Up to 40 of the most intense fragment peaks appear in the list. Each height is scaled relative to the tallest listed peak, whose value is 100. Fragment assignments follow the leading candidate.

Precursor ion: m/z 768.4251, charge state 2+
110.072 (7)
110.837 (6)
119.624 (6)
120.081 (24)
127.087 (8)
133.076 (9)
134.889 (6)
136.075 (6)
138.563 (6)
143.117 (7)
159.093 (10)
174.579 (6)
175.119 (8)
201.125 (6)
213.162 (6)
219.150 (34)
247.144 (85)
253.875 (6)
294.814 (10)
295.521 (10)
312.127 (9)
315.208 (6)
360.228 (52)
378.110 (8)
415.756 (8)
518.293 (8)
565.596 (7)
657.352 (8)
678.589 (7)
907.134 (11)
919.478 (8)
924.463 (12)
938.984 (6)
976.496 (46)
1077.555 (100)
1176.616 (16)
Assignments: 518.293 y6, 919.478 y11, 976.496 y12 +G, 1077.555 y13 +T, 1176.616 y14 +V, 247.144 b2 +VF, 360.228 b3 +L, 201.125 y2-NH3, 219.150 a2, 213.162 int(LV), 120.081 immonium F
ID: VFLVTGGSSGLGAATAK (90%)
PTMs: none | Molecular formula: C68H114N18O22 | Backbone bonds with an ion: 6 of 16 | Stretches of unproven order: V1-F2, G7-L11, G12-K17

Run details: Derived from Pseudomonas aeruginosa BWHPSA046. Conditions of this sample: strain: PAO1; material: total cell lysate; extract: streptavidin enrichment of desthiobiotin-clicked proteins. Digestion of the proteins employed trypsin. Which instrument? Q Exactive Plus. Fragments with a clear isotope pattern were recalculated as singly charged ions.